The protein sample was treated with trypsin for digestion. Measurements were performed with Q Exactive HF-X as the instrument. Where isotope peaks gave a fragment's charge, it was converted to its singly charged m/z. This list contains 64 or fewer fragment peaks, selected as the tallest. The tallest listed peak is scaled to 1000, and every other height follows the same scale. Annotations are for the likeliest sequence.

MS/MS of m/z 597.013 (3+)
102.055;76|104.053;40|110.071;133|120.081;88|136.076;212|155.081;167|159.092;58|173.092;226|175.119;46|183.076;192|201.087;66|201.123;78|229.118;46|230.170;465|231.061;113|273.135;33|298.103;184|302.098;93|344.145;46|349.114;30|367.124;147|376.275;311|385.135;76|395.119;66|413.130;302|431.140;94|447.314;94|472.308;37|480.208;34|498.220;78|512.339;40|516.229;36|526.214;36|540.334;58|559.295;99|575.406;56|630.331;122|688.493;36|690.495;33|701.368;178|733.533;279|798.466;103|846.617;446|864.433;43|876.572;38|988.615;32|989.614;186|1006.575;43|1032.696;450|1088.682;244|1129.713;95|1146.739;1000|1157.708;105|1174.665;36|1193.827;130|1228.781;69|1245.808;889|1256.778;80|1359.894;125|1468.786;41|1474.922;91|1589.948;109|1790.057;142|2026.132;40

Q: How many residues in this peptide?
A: The peptide has 11 residues.

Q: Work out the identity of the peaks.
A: y1 376.28, y2 733.53, y3 846.62, y4 1032.70, y5 1146.74, y6 1245.81, b2 201.09, b4 431.14, y5-NH3 1129.71, y6-NH3 1228.78, b2-H2O 183.08, b3-H2O 298.10, b4-H2O 413.13, b5-H2O 526.21, a1 102.06, a2 173.09, int DI-CO 201.12, int DI 229.12, int DD 231.06, int ADD 302.10, int DDI 344.15, imm W 159.09, tag ion 230.17

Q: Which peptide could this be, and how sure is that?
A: EADDIVNWLK[TMT6plex]K[TMT6plex], 99%

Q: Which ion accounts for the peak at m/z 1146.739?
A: Ion y5 is the peak at m/z 1146.739: the last 5 residues (NWLKK), charge 1+.

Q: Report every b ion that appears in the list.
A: b2 and b4.